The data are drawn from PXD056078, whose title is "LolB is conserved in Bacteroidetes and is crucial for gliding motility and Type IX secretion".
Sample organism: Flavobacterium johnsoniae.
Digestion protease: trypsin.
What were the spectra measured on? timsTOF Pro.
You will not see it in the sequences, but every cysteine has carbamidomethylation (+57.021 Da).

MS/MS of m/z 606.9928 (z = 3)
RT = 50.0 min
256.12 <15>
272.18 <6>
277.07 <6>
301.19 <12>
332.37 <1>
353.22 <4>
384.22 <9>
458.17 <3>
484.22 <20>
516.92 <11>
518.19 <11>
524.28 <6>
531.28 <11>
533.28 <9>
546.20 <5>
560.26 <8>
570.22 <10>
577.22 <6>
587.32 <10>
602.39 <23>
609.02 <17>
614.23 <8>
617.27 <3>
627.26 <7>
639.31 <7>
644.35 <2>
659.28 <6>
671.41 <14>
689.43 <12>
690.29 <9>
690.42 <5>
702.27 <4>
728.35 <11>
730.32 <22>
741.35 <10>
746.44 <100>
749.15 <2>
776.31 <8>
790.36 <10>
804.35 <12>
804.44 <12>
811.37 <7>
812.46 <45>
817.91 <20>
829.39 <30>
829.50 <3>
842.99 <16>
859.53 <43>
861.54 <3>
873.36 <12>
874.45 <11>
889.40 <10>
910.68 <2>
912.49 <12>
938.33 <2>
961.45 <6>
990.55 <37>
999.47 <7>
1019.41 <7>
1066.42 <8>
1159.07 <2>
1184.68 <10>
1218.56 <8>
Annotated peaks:
602.39  y6
746.44  y8 +GS
859.53  y9 +L
990.55  y10 +M
817.91  y17^2
874.45  y18^2 +I
384.22  b5
730.32  b8 +ADC
829.39  b9 +V
671.41  y7-H2O
811.37  b9-H2O
Peptide call: AIAAGADCVMLGSLLAGTK (90%)
Formula: C77H135N21O25S2
Mass error: +10.2 ppm
Backbone bonds with an ion: 8 of 18
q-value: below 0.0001
Taxon: Flavobacterium johnsoniae
Residues the ladder does not order: A3-G5, A6-C8, G12-S13, L14-K19